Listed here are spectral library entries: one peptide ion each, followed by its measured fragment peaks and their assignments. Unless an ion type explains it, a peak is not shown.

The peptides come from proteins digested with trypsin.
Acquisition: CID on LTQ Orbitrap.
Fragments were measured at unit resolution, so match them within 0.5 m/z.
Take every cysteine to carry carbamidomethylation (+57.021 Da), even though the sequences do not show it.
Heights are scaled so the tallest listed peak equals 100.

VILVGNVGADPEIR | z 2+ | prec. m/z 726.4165
[288.32, 13] y2 | [326.32, 7] b3 | [425.47, 6] b4 |
[514.41, 58] y4 | [515.34, 7] y4 isotope | [579.29, 11] b6-NH3 |
[620.53, 26] y12++ | [629.48, 19] y5 | [678.43, 43] b7-NH3 |
[695.42, 25] b7 | [696.48, 8] b7 isotope | [700.39, 11] y6 |
[701.42, 5] y6 isotope | [757.47, 100] y7 | [758.52, 16] y7 isotope |
[806.53, 15] b9-NH3 | [856.70, 16] y8 | [921.69, 7] b10-NH3 |
[938.49, 27] b10 | [939.52, 7] b10 isotope | [970.54, 16] y9 |
[1027.57, 35] y10 | [1126.76, 15] y11
Match probability: 99%

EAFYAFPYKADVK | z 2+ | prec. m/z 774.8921
[246.24, 30] y2 | [432.32, 9] y4 | [493.21, 23] b4-H2O |
[564.24, 29] b5-H2O | [565.28, 9] b5-H2O isotope | [582.44, 10] b5 |
[601.69, 36] y10++ | [674.81, 48] y11++ | [710.49, 9] y12++ |
[723.60, 8] y6 | [729.50, 10] b6 | [765.91, 16] prec-H2O++ |
[802.62, 7] y7-H2O | [820.52, 100] y7 | [821.47, 61] y7 isotope |
[949.63, 7] y8-H2O | [967.50, 64] y8 | [968.55, 42] y8 isotope |
[1038.48, 37] y9 | [1201.51, 10] y10 | [1285.60, 37] b11-H2O |
[1286.59, 36] b11-H2O isotope | [1303.68, 97] b11 | [1402.62, 12] b12 |
[1403.67, 10] b12 isotope
Match probability: 99%